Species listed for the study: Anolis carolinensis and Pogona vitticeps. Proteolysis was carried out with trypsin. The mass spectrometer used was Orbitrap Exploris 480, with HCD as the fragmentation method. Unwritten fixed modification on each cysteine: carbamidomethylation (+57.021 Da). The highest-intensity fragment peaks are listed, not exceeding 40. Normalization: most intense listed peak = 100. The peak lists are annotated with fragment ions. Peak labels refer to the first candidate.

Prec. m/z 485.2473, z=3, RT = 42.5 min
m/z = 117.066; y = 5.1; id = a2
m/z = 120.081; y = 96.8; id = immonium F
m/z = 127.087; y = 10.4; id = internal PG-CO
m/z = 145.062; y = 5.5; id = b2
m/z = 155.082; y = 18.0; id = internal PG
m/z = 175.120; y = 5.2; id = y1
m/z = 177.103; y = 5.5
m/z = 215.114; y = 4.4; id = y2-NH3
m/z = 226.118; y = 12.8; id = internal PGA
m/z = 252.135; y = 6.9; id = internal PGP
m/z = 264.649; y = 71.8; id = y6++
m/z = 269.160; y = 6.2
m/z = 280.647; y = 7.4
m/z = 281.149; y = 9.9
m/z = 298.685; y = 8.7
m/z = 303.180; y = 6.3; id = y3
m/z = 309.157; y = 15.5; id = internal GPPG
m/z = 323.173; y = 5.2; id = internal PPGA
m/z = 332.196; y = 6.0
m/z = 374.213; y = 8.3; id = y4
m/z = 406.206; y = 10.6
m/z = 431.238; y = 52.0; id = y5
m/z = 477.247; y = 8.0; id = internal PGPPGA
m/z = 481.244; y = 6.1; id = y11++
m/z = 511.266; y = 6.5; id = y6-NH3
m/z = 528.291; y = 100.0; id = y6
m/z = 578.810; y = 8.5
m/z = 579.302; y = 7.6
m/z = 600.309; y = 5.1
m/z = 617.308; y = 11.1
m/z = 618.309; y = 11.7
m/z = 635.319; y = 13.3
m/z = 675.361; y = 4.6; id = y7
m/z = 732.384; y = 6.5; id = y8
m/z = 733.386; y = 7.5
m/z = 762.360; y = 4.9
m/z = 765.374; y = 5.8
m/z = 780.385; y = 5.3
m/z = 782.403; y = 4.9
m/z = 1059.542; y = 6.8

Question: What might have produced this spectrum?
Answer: GSPGPPGATGFPGAAGR
ID confidence: 0.99

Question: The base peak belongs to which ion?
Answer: Assignment for m/z 528.291: y6, i.e. the last 6 residues (PGAAGR), charge 1+.

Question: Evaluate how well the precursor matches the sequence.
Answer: The deviation from the calculated m/z of 485.2443 is +6.2 ppm.

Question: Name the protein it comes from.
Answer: Collagen alpha-1(I) chain isoform X1 (COL1A1, A0A6J0TM70, Pogona vitticeps), residues 856 to 872.

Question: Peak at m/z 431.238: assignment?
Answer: The peak at m/z 431.238 belongs to y5, i.e. the last 5 residues (GAAGR), charge 1+.